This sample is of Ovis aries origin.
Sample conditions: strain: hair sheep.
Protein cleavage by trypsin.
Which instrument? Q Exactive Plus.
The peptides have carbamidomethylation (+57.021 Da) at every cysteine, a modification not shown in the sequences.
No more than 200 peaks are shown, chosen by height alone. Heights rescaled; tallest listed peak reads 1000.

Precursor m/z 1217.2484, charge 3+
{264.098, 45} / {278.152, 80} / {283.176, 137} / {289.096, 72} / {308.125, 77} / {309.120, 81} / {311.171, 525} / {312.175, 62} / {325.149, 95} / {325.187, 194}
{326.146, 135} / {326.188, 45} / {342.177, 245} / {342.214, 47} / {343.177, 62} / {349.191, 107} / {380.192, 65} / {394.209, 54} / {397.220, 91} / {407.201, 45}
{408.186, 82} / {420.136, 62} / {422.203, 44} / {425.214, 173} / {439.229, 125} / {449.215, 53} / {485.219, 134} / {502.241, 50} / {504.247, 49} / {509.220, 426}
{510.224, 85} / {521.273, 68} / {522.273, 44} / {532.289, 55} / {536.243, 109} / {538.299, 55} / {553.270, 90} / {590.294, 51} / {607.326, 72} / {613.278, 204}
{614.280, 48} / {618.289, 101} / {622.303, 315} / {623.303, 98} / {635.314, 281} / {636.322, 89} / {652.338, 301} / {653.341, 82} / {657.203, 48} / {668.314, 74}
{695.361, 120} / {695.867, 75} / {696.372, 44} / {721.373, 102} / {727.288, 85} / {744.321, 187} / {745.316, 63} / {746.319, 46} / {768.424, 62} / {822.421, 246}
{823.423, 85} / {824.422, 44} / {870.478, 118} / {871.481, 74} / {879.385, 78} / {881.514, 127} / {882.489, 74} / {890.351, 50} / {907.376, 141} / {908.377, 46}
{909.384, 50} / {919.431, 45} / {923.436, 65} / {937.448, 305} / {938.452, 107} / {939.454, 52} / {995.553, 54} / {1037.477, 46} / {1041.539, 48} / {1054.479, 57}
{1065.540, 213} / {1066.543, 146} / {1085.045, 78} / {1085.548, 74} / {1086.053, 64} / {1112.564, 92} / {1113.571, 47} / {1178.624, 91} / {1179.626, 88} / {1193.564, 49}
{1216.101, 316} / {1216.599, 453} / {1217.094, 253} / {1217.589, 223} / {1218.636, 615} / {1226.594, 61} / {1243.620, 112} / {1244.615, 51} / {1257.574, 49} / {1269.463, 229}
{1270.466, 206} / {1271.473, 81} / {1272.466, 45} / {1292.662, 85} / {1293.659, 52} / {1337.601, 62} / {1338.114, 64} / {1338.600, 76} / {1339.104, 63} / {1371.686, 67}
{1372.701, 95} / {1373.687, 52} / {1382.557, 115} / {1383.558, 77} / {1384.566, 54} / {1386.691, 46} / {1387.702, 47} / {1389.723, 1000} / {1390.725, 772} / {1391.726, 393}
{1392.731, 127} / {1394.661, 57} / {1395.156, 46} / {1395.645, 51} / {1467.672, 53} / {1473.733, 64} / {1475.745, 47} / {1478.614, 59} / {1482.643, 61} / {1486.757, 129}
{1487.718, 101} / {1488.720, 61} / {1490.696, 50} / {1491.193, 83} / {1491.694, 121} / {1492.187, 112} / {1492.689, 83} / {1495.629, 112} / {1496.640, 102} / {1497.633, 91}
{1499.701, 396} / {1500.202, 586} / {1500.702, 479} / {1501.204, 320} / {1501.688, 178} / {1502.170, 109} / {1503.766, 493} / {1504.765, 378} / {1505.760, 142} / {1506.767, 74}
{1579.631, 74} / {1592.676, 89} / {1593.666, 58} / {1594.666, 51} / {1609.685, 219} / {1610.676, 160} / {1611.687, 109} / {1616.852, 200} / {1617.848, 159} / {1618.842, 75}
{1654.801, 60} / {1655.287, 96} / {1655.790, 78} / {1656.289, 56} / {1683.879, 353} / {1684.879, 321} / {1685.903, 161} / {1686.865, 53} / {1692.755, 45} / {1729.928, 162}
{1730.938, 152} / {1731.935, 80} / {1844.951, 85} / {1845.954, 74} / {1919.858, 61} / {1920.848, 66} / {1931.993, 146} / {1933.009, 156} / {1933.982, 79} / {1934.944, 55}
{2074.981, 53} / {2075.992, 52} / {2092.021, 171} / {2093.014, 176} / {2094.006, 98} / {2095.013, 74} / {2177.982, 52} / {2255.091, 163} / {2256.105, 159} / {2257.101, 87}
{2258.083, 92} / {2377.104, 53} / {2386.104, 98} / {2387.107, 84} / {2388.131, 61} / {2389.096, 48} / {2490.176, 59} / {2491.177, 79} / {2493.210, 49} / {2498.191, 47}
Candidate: NLNPNVPNLCQMYCSDLLNPNLKDTVICAMK
How sure: confident
Close rivals: none
Modified residues: only the fixed ones
Formula: C154H253N43O49S5
Theoretical neutral mass: 3648.7231 Da
Precursor mass error: +0.1 ppm
Share of listed intensity explained: 58%
Cleavages seen: 24 of 30
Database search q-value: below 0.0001
Order taken from the database: N1-N3, P7-L9, C10-Q11, M30-K31
Identified fragments: 278.15 y2, 289.10 int(CQ), 311.17 int(PNV), 312.18 int(PNV) isotope, 325.15 b3-NH3, 325.19 int(LNP), 326.15 int(NPN), 326.19 int(LNP) isotope, 342.18 b3, 343.18 b3 isotope, 349.19 y3, 420.14 int(CQM), 422.20 b4-NH3, 425.21 int(NPNV), 439.23 b4, 485.22 int(PNLC), 509.22 y4, 510.22 y4 isotope, 536.24 b5-NH3, 553.27 b5, 613.28 int(PNLCQ), 614.28 int(PNLCQ) isotope, 622.30 y5, 623.30 y5 isotope, 635.31 b6-NH3, 636.32 b6-NH3 isotope, 652.34 b6, 653.34 b6 isotope, 695.36 y12²⁺, 695.87 y12²⁺ isotope, 696.37 y12²⁺ 2nd isotope, 721.37 y6, 822.42 y7, 823.42 y7 isotope, 824.42 y7 2nd isotope, 919.43 y8-H2O, 937.45 y8, 938.45 y8 isotope, 939.45 y8 2nd isotope, 1065.54 y9, 1066.54 y9 isotope, 1178.62 y10, 1179.63 y10 isotope, 1193.56 y20²⁺, 1292.66 y11, 1293.66 y11 isotope, 1337.60 y22²⁺, 1338.11 y22²⁺ isotope, 1372.70 y12-NH3, 1389.72 y12, 1390.73 y12 isotope, 1391.73 y12 2nd isotope, 1392.73 y12 3rd isotope, 1490.70 y25-H2O²⁺, 1491.19 y25-H2O²⁺ isotope, 1491.69 y25-H2O²⁺ 2nd isotope, 1492.19 y25-H2O²⁺ 3rd isotope, 1499.70 y25²⁺, 1500.20 y25²⁺ isotope, 1500.70 y25²⁺ 2nd isotope, 1501.20 y25²⁺ 3rd isotope, 1503.77 y13, 1504.77 y13 isotope, 1505.76 y13 2nd isotope, 1506.77 y13 3rd isotope, 1616.85 y14, 1617.85 y14 isotope, 1618.84 y14 2nd isotope, 1654.80 y28²⁺, 1729.93 y15, 1730.94 y15 isotope, 1731.94 y15 2nd isotope, 1844.95 y16, 1845.95 y16 isotope, 1931.99 y17, 1933.01 y17 isotope, 2074.98 y18-NH3, 2075.99 y18-NH3 isotope, 2092.02 y18, 2093.01 y18 isotope, 2094.01 y18 2nd isotope, 2095.01 y18 3rd isotope, 2255.09 y19, 2256.11 y19 isotope, 2257.10 y19 2nd isotope, 2386.10 y20, 2387.11 y20 isotope